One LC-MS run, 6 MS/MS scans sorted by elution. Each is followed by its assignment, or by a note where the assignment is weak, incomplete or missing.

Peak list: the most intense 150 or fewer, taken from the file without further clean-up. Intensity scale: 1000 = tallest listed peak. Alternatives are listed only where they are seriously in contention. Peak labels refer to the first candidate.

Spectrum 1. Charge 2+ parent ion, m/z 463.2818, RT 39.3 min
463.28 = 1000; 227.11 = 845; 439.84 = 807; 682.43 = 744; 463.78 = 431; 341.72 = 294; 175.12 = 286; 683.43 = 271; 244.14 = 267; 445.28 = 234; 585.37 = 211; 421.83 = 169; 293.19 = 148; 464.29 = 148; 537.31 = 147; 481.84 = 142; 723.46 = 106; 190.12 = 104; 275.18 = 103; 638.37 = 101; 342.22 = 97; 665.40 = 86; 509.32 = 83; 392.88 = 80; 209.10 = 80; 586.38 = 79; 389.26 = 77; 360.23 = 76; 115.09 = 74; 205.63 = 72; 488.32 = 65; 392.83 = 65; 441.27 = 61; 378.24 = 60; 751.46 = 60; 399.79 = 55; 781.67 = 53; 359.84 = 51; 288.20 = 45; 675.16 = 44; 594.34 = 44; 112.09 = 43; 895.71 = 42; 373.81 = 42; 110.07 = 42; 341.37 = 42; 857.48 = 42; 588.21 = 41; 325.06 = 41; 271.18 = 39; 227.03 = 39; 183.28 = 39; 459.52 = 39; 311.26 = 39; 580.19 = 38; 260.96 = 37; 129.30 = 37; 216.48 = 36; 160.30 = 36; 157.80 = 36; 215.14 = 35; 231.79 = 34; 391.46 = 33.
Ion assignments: 175.12: y(1)+, 288.20: y(2)+, 488.32: y(4)+, 585.37: y(5)+, 293.19: y(5)++, 682.43: y(6)+, 341.72: y(6)++, 244.14: b(2)+, 537.31: b(5)+, 638.37: b(6)+, 271.18: y(2)-NH3+, 665.40: y(6)-NH3+, 227.11: b(2)-NH3+, 509.32: a(5)+, 463.28: prec++, 112.09: imm(R-NH3), 342.22: y(6)++ isotope, 463.78: prec++ isotope, 586.38: y(5)+ isotope, 683.43: y(6)+ isotope
Proposed sequence: SRPPVTLR
Estimated confidence: very strong, 98%
Modifications: none
Explained intensity: 60%
Residues the ladder does not order: S1-R2

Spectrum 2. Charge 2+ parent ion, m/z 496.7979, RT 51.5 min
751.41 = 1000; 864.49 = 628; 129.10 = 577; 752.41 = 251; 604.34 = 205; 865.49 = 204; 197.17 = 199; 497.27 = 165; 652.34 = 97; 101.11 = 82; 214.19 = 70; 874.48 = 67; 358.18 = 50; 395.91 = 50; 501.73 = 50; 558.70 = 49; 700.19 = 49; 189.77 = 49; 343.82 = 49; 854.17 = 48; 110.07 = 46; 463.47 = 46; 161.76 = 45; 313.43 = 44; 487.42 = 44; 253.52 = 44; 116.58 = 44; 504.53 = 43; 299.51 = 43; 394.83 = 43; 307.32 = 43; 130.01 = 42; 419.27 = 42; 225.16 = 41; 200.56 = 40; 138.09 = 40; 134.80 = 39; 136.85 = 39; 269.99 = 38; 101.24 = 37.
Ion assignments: 751.41: y(6)+, 864.49: y(7)+, 604.34: b(5)+, 225.16: b(2)-NH3+, 101.11: a(1)+, 214.19: a(2)+, 752.41: y(6)+ isotope, 865.49: y(7)+ isotope
Proposed sequence: KIFNTTRI
Estimated confidence: strong, 90%
Modifications: none
Explained intensity: 52%
Residues the ladder does not order: F3-T5, T6-I8

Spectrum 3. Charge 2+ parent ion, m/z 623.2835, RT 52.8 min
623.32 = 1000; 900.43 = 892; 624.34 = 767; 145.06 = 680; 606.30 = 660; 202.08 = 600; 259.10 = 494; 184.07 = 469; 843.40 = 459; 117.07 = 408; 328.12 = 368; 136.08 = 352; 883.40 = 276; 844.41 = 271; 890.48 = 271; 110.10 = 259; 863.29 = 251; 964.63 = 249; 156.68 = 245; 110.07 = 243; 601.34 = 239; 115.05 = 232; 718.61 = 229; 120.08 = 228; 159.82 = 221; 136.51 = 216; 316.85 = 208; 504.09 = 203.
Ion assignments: nothing assigned
Proposed sequence: no confident match

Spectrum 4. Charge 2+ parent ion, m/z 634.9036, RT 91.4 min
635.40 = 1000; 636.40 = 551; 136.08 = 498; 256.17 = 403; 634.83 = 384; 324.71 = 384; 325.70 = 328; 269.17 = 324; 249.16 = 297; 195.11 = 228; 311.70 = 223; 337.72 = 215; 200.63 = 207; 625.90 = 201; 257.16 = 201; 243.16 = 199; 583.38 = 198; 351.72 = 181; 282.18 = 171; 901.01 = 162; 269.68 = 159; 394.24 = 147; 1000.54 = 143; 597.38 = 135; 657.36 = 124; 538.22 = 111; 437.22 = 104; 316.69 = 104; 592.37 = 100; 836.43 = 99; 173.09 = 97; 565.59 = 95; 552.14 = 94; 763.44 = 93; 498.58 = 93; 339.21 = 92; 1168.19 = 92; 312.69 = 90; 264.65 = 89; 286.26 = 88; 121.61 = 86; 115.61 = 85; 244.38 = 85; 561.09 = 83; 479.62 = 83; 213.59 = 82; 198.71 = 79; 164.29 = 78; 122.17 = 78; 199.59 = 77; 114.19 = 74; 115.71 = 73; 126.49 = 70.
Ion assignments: nothing assigned
Proposed sequence: no peptide assigned

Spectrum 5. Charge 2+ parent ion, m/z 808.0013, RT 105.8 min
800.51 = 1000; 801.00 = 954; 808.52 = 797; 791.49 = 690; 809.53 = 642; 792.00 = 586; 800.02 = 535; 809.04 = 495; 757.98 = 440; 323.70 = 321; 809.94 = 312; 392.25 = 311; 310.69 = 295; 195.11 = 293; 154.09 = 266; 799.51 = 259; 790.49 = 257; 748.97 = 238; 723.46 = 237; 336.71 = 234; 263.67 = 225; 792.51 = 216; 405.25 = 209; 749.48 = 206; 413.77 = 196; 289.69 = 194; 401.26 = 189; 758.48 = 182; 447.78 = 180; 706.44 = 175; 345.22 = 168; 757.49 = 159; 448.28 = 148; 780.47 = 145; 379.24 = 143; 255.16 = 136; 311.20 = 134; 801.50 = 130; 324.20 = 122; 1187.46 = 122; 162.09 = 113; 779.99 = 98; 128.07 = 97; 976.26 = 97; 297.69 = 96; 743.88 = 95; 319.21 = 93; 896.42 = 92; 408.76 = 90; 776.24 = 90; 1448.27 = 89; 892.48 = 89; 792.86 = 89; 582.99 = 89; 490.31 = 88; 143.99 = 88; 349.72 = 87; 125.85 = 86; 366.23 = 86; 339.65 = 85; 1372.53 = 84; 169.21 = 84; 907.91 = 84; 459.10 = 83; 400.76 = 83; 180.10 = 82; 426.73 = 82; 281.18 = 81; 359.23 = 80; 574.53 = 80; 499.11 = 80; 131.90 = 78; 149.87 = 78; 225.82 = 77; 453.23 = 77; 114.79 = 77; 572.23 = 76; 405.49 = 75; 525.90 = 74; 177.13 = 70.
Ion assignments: nothing assigned
Proposed sequence: none found

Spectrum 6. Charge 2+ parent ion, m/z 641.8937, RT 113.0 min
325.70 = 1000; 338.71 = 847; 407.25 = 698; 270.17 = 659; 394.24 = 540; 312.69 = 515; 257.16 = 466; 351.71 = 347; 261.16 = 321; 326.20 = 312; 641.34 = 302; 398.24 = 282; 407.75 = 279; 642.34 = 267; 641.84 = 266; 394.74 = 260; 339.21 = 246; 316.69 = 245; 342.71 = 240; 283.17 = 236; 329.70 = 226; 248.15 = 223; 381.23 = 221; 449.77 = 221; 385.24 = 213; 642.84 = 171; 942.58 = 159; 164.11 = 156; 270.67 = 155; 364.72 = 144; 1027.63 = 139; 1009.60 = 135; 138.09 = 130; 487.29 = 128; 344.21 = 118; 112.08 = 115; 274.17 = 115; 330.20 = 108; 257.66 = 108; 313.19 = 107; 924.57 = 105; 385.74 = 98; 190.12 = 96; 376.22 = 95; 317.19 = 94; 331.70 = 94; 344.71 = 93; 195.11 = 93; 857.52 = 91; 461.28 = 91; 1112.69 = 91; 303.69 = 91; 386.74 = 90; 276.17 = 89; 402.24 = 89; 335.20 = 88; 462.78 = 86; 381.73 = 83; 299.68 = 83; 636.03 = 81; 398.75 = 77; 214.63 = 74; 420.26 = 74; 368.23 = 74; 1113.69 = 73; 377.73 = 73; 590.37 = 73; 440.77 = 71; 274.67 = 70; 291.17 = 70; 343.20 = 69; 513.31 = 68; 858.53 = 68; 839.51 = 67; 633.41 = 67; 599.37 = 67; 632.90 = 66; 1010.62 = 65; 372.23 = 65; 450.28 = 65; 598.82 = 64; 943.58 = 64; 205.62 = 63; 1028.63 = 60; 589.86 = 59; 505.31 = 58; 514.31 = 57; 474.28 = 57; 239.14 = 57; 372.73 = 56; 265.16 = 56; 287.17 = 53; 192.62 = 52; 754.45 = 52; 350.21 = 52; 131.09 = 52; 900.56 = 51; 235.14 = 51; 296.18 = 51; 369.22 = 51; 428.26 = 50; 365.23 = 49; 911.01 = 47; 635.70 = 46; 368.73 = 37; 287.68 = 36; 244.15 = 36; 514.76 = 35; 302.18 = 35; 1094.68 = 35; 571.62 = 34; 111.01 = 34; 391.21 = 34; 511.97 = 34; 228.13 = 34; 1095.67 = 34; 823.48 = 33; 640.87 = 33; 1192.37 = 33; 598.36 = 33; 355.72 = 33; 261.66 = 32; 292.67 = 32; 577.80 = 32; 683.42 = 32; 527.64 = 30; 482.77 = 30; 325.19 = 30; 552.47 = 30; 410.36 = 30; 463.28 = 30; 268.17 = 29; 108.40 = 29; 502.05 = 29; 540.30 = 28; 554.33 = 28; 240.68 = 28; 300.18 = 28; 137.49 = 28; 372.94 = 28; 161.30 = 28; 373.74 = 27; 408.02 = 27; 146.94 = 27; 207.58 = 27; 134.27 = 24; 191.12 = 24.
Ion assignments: nothing assigned
Proposed sequence: no peptide assigned

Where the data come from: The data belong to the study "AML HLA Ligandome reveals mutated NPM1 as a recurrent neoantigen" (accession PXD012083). Species: Homo sapiens. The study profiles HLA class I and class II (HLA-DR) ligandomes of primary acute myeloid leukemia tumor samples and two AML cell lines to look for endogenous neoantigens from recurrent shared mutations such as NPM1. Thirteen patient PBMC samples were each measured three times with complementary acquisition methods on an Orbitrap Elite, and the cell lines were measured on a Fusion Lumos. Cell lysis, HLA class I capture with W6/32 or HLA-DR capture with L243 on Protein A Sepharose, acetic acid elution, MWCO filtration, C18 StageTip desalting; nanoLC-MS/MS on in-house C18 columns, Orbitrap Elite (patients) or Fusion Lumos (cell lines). Recorded for this sample: material: peripheral blood mononuclear cells; clinical group: acute myeloid leukemia; extract: HLA-bound peptides (immunoprecipitation). No protease was used to prepare these peptides. Tandem mass spectra were obtained by HCD.